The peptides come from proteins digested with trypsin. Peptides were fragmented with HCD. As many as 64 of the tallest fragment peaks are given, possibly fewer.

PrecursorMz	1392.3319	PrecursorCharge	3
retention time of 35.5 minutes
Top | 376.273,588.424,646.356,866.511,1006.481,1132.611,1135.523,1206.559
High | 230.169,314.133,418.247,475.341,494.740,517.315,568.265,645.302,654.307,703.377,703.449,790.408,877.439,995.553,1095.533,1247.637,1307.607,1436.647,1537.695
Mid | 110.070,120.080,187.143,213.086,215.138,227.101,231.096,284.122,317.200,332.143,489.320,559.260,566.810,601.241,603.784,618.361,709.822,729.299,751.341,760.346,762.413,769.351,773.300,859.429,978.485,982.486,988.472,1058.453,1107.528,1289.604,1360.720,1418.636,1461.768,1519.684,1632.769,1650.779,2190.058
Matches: {"[+229.1629]-STVEGSSEEATETLTSFPESSAEQTLDHEYDLVK[+229.1629]": "99%"}
PTMs: a TMT 6/10/11-plex tag on the N-terminus and a TMT 6/10/11-plex tag on K34
Calculated mass: 4174.0007 Da
Precursor mass error: -6.4 ppm
Measured neutral mass: 4173.974 Da
Fragment ions: imm. H = 110.070 | imm. F = 120.080 | internal TL-CO = 187.143 | internal TE-H2O = 213.086 | internal TL = 215.138 | internal PE = 227.101 | tag ion = 230.169 | internal TE = 231.096 | internal PES = 314.133 | b1 = 317.200 | internal TET = 332.143 | y1 = 376.273 | b2 = 418.247 | y2 = 475.341 | a3 = 489.320 | b3 = 517.315 | y7²⁺ = 566.810 | y3 = 588.424 | internal PESSAE = 601.241 | a4 = 618.361 | b4 = 646.356 | b5 = 703.377 | y4 = 703.449 | a6 = 762.413 | b6 = 790.408 | b7-H2O = 859.429 | y5 = 866.511 | b7 = 877.439 | a8 = 978.485 | y15²⁺ = 982.486 | b8-H2O = 988.472 | y6 = 995.553 | b8 = 1006.481 | y17²⁺ = 1095.533 | a9 = 1107.528 | y7 = 1132.611 | b9 = 1135.523 | b10 = 1206.559 | y8 = 1247.637 | b11-H2O = 1289.604 | b11 = 1307.607 | y9 = 1360.720 | b12-H2O = 1418.636 | b12 = 1436.647 | y10 = 1461.768 | b13-H2O = 1519.684 | b13 = 1537.695 | b14-H2O = 1632.769 | b14 = 1650.779 | y17 = 2190.058